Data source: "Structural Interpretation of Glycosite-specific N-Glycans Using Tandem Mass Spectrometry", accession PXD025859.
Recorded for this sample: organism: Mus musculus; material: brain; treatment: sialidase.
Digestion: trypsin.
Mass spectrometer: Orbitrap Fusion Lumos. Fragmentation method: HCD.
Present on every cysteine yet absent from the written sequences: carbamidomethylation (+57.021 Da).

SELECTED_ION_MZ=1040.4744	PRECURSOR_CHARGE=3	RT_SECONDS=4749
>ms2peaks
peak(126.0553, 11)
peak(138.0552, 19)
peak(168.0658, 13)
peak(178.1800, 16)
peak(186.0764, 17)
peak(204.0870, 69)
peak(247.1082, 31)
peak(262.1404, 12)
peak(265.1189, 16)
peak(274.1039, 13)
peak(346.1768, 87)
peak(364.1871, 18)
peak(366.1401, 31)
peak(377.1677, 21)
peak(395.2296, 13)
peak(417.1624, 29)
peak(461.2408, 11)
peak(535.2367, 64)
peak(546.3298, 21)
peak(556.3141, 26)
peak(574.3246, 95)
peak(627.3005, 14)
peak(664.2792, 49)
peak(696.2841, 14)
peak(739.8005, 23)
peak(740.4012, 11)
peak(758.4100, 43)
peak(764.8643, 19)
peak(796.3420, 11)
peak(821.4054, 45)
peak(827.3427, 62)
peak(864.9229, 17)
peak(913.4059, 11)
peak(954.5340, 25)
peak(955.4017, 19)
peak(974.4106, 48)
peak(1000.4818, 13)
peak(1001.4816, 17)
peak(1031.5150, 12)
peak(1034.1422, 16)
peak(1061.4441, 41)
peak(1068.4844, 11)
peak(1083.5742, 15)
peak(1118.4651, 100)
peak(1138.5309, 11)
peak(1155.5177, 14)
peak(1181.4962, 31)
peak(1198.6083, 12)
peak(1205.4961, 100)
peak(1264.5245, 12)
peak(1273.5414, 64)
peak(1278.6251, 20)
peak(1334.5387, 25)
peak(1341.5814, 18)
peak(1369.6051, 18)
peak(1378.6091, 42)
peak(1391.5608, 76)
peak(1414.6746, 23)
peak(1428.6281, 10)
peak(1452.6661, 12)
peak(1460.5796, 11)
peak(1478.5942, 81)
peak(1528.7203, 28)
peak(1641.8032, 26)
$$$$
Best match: YTVPLPSPVQ[+0.9840]DSENLSGESGSFYEGTDDK 98%
Elemental formula: C135H199N31O54; Mass error: +7.5 ppm; Explained intensity: 75%; Backbone bonds with an ion: 22 of 28; Neutral mass: 3118.401 Da
Peak identities: 247.1082 (b2-H2O); 262.1404 (y2); 265.1189 (b2); 274.1039 (SGE internal); 346.1768 (b3-H2O); 364.1871 (b3); 377.1677 (y3); 395.2296 (PLPS internal); 461.2408 (b4); 535.2367 (y5); 546.3298 (a5); 556.3141 (b5-H2O); 574.3246 (b5); 664.2792 (y6); 696.2841 (y13²⁺); 739.8005 (y14²⁺); 740.4012 (b7-H2O); 758.4100 (b7); 796.3420 (y15²⁺); 827.3427 (y7); 954.5340 (b9); 974.4106 (y8); 1061.4441 (y9); 1083.5742 (b10); 1118.4651 (y10); 1181.4962 (y22²⁺); 1198.6083 (b11); 1205.4961 (y11); 1264.5245 (y24-H2O²⁺); 1273.5414 (y24²⁺); 1334.5387 (y12); 1369.6051 (y26-H2O²⁺); 1378.6091 (y26²⁺); 1391.5608 (y13); 1414.6746 (b13); 1460.5796 (y14-H2O); 1478.5942 (y14); 1528.7203 (b14); 1641.8032 (b15)